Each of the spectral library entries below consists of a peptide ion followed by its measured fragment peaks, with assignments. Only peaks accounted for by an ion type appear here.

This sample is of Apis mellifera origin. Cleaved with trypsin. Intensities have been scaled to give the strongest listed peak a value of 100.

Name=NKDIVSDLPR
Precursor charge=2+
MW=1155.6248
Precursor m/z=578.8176
70.064 = 58.9 [imm(P)]
72.081 = 100.0 [imm(V)]
84.081 = 47.6 [imm(K-NH3)]
86.098 = 43.2 [imm(L/I)]
226.123 = 23.5 [b2-NH3]
243.136 = 14.9 [b2]
272.174 = 62.2 [y2]
358.180 = 14.0 [b3]
385.250 = 18.2 [y3]
471.265 = 26.8 [b4]
500.296 = 13.1 [y4]
570.315 = 22.3 [b5]
587.318 = 23.5 [y5]
686.375 = 61.6 [y6]
799.463 = 62.8 [y7]
914.497 = 43.8 [y8]
$$$$
Match probability: 0.99

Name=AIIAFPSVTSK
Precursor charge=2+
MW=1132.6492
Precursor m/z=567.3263
70.066 = 10.2 [imm(P)]
84.079 = 3.5 [imm(K-NH3)]
86.097 = 100.0 [imm(L/I)]
120.082 = 33.4 [imm(F)]
130.085 = 2.1 [y1-NH3]
147.112 = 4.7 [y1]
157.135 = 81.7 [a2]
185.128 = 53.0 [b2]
186.128 = 5.4 [b2 isotope]
201.120 = 3.7 [internal-VT]
217.137 = 2.3 [internal-FP-CO]
227.173 = 2.3 [internal-II]
234.145 = 9.6 [y2]
245.127 = 2.5 [internal-FP]
266.150 = 9.2 [internal-PSV-H2O]
284.161 = 7.1 [internal-PSV]
298.212 = 24.6 [b3]
332.191 = 5.6 [internal-IAF]
335.192 = 18.6 [y3]
369.249 = 4.3 [b4]
383.204 = 6.8 [y7^2]
385.208 = 4.3 [internal-PSVT]
434.267 = 4.4 [y4]
472.245 = 5.6 [internal-PSVTS]
521.295 = 6.1 [y5]
600.332 = 6.2 [y6-H2O]
601.323 = 2.7 [y6-NH3]
618.346 = 48.3 [y6]
747.406 = 2.4 [y7-H2O]
765.411 = 27.8 [y7]
836.447 = 22.6 [y8]
949.535 = 12.3 [y9]
$$$$
Match probability: 0.90

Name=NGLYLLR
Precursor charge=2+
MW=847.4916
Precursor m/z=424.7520
86.097 = 100.0 [imm(L/I)]
87.056 = 12.5 [a1]
136.076 = 78.1 [imm(Y)]
144.076 = 31.9 [a2]
158.094 = 14.9 [y1-NH3]
172.072 = 22.4 [b2]
175.120 = 51.4 [y1]
249.160 = 33.7 [internal-LY-CO]
267.145 = 5.4 [b3-H2O]
268.128 = 7.4 [b3-NH3]
271.174 = 12.3 [y2-NH3]
277.157 = 7.2 [internal-LY]
285.156 = 12.9 [b3]
288.201 = 29.3 [y2]
384.256 = 5.9 [y3-NH3]
401.287 = 32.9 [y3]
402.284 = 8.5 [y3 isotope]
564.348 = 71.0 [y4]
677.437 = 14.0 [y5]
734.458 = 12.7 [y6]
$$$$
Match probability: 0.99

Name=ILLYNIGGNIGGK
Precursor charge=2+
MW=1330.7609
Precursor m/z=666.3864
86.096 = 94.5 [imm(L/I)]
87.056 = 17.1 [imm(N)]
136.077 = 14.9 [imm(Y)]
147.112 = 13.1 [y1]
199.181 = 71.7 [a2]
227.173 = 100.0 [b2]
243.143 = 6.6 [y3-H2O]
261.156 = 14.7 [y3]
340.256 = 13.8 [b3]
374.237 = 20.5 [y4]
391.194 = 17.3 [internal-LYN]
545.301 = 15.7 [y6]
600.341 = 9.8 [b5-NH3]
602.323 = 52.0 [y7]
617.357 = 7.0 [b5]
715.422 = 12.7 [y8]
829.454 = 34.6 [y9]
992.522 = 23.6 [y10]
1105.600 = 26.3 [y11]
$$$$
Match probability: 0.99